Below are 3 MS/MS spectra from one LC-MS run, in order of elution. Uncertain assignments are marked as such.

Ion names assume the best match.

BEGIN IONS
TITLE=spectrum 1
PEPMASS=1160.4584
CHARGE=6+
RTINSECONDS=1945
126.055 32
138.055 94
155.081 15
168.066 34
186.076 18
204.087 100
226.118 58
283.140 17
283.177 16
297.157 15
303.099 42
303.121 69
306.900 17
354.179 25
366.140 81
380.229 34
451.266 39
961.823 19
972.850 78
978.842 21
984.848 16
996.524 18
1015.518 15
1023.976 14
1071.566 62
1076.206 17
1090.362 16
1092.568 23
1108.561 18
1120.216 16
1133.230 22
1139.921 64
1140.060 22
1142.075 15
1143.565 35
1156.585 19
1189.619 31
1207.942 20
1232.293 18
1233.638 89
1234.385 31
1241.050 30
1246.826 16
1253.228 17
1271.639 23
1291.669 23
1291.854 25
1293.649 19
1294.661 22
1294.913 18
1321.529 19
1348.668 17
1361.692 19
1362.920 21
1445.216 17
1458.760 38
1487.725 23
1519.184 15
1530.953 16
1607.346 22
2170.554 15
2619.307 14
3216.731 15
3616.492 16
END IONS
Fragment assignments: no assignments
Leading candidate: no reliable match
Neutral mass: 6956.707 Da

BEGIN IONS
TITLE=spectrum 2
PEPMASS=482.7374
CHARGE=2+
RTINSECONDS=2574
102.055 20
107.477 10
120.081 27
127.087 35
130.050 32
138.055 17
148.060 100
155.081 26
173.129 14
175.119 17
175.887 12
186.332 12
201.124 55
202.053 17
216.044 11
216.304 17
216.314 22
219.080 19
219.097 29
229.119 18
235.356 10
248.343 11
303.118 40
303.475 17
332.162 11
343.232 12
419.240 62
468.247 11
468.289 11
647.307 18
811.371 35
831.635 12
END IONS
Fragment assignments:
148.060  y1+ +E
219.097  y2+ +A
219.080  b2+ +AM[+15.9949]
332.162  b3+ +L
647.307  b6+ +SID
130.050  y1-H2O+
155.081  b2-CH4SO+
102.055  imm E
Leading candidate: AM[+15.9949]LSIDVAE (confidence 99%)
Mods: oxidation on M2 | Elemental formula: C40H69N9O16S | Neutral mass: 963.460 Da

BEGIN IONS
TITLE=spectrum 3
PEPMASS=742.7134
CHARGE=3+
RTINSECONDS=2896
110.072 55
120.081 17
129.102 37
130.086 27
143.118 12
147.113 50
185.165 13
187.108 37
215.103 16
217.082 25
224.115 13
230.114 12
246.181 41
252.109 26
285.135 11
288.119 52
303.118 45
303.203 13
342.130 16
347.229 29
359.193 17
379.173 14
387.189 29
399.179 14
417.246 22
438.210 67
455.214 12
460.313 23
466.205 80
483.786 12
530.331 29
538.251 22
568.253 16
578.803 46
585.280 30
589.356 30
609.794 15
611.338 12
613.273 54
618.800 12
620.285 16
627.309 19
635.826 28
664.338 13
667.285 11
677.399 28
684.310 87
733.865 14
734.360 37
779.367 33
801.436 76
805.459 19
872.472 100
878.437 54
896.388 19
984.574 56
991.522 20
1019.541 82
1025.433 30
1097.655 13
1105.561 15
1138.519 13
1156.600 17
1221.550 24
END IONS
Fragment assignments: no assignments
Leading candidate: unknown
Neutral mass: 2225.118 Da

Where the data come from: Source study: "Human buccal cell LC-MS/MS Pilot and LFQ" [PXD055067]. In terms of species, the sample is from Homo sapiens. Sample details: material: buccal epithelial cells; clinical group: healthy control. Digested with trypsin. Spectra were recorded on Q Exactive HF-X using HCD fragmentation.